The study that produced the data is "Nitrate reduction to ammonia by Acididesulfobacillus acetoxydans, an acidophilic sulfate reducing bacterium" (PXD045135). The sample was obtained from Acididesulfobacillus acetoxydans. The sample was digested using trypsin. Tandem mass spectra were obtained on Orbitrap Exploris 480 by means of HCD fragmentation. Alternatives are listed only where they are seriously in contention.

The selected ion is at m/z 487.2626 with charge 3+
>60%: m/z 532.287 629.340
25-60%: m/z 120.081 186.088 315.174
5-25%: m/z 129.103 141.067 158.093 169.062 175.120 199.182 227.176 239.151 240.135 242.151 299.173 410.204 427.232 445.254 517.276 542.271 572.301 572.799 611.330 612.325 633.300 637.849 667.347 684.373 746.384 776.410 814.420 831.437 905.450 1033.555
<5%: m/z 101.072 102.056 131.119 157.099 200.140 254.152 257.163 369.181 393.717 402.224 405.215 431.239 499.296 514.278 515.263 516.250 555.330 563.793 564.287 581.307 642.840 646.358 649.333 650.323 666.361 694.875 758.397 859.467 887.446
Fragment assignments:
mz,ion
175.12,y1 +R
445.25,y4 +GNV
532.29,y5 +S
629.34,y6 +P
315.17,y6++
776.41,y7 +F
905.45,y8 +E
1033.56,y9 +K
517.28,y9++
581.31,y10++ +Q
637.85,y11++ +L
694.88,y12++ +N
186.09,b2 +AN
299.17,b3 +L
427.23,b4 +Q
555.33,b5 +K
684.37,b6 +E
831.44,b7 +F
257.16,y2-NH3
514.28,y5-H2O
515.26,y5-NH3
611.33,y6-H2O
758.40,y7-H2O
887.45,y8-H2O
572.30,y10-H2O++
572.80,y10-NH3++
169.06,b2-NH3
410.20,b4-NH3
666.36,b6-H2O
667.35,b6-NH3
814.42,b7-NH3
158.09,a2
242.15,int. LQ
405.22,int. KEF
101.07,immonium Q
102.06,immonium E
120.08,immonium F
Candidates: {"ANLQKEFPSGNVR": "99%"}
Formula: C63H102N20O20 | Precursor error: +5.5 ppm | Cleavages seen: 10 of 12 | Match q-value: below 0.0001 | Taxon: Acididesulfobacillus acetoxydans | Residues the ladder does not order: G10-V12
Another precursor seems to contribute: ILISDQAGR (2+, m/z 486.78): b2 227.18, y4 431.24, y6 633.30, y7 746.38, y8 859.47